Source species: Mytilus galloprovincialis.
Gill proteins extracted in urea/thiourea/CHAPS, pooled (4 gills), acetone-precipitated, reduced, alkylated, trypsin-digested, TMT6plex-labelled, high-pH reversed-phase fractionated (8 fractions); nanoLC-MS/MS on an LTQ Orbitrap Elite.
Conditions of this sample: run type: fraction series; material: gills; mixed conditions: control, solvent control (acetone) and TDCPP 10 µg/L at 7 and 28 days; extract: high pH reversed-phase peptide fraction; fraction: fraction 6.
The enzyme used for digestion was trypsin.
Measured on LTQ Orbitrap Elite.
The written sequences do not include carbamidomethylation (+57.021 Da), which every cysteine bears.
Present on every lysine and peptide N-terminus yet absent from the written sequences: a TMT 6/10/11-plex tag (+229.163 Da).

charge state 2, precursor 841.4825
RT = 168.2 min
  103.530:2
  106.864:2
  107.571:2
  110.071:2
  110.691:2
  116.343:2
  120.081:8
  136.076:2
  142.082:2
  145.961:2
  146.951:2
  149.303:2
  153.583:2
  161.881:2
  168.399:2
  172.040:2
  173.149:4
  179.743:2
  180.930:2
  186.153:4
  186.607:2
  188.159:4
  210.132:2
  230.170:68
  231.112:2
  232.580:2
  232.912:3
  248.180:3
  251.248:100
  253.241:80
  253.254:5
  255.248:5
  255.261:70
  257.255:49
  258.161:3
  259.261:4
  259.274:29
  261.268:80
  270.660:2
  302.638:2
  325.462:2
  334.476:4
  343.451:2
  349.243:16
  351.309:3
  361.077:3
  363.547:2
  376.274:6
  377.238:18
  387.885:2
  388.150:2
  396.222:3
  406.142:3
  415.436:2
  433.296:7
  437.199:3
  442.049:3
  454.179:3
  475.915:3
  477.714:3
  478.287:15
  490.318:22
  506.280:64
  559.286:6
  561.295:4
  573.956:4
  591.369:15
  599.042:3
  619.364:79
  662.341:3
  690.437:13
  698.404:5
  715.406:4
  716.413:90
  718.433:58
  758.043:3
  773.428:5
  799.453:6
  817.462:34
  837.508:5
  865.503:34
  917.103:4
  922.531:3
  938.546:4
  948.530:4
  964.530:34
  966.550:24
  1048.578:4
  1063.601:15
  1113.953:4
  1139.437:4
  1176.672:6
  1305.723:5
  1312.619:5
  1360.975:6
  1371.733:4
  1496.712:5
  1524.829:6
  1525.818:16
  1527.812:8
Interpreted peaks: imm. F = 120.081, tag ion = 230.170, a1+ = 349.243, y1+ = 376.274, b1+ = 377.238, y2+ = 433.296, a2+ = 478.287, y3+ = 490.318, b2+ = 506.280, a3+ = 591.369, b3+ = 619.364, a4+ = 690.437, y5-H2O+ = 698.404, y5+ = 716.413, b4+ = 718.433, y6-H2O+ = 799.453, y6+ = 817.462, a5+ = 837.508, b5+ = 865.503, b6-H2O+ = 948.530, y7+ = 964.530, b6+ = 966.550, b7+ = 1063.601, y9+ = 1176.672, y10+ = 1305.723
Proposed sequence: FELVFTPEGGK
Confidence: firm
Modifications: only the fixed ones; Monoisotopic mass: 1680.9493 Da; Mass error: +0.7 ppm; Explained intensity: 50%; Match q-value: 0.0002; Residues whose order the peaks leave open: none